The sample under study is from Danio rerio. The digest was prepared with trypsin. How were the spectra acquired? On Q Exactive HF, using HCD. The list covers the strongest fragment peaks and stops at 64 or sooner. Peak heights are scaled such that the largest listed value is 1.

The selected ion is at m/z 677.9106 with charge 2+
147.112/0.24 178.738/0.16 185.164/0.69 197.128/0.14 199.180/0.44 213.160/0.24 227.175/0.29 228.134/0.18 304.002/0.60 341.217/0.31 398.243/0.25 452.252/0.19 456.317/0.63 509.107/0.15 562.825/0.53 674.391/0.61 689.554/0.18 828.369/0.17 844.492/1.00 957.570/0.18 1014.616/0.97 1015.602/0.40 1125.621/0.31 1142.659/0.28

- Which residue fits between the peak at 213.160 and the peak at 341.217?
  Observed 128.057, residue mass 128.059, matched to glutamine (Q).

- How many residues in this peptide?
  It contains 13 residues.

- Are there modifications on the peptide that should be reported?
  The answer is no.

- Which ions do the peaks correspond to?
  m/z 147.11: y1
m/z 456.32: y4
m/z 674.39: y6
m/z 844.49: y8
m/z 957.57: y9
m/z 1014.62: y10
m/z 1142.66: y11
m/z 213.16: b2
m/z 341.22: b3
m/z 398.24: b4
m/z 1125.62: y11-NH3
m/z 562.83: y11-H2O 2+
m/z 185.16: a2
m/z 197.13: PV internal
m/z 228.13: VQ internal

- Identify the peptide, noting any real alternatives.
  IVQGLGLSMPVLK
Estimated confidence: firm, 99%